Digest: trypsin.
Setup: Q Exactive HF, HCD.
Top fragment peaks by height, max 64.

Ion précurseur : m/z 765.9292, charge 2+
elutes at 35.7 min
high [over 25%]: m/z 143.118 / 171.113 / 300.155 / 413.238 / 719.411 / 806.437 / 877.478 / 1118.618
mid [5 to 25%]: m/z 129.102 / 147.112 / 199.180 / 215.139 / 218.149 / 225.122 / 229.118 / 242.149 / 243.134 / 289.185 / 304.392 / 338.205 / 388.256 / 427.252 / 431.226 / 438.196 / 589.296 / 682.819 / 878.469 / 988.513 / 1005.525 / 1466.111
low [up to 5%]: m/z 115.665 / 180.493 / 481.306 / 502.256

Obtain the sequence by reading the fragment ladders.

Given a precursor m/z of 765.9292 and a charge of 2+, the neutral mass equals 1529.844 Da.

y series, reading in from the C-terminus, initial value water plus a proton (19.018):
y1 147.112: +128.094 = K
y2 218.149: +71.037 = A
y3 289.185: +71.036 = A
y4 388.256: +99.071 = V
y? 719.411: +331.155 = a gap, not read here
y? 806.437: +87.026 = S
y? 877.478: +71.041 = A
y? 1005.525: +128.047 = Q
y? 1118.618: +113.093 = L/I
From the final y ion to the full peptide (MH+): 412.23 = a gap, not read here

b series, N-terminal end first, starting from the mass of a proton (1.007):
b2 171.113: +170.106 = possibly A + V, or G + L/I (order not shown)
b3 300.155: +129.042 = E
b4 413.238: +113.083 = L/I

These singly charged ions give only part of the sequence: [170.106]ELLQAS[331.155]VAAK. Any L could be I.

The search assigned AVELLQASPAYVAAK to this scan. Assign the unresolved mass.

AV weighs 170.106, for the gap of 170.106.
PAY weighs 331.153, for the gap of 331.155.
The whole peptide comes to 1529.845 Da, against 1529.844 measured.

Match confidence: firm
Assignments:
129.102  y1-H2O
143.118  a2
147.112  y1
171.113  b2
215.139  internal EL-CO
218.149  y2
225.122  internal EL-H2O
229.118  internal VE
242.149  internal LQ
243.134  internal EL
289.185  y3
300.155  b3
388.256  y4
413.238  b4
431.226  internal PAYV
719.411  y7
806.437  y8
877.478  y9
988.513  y10-NH3
1005.525  y10
1118.618  y11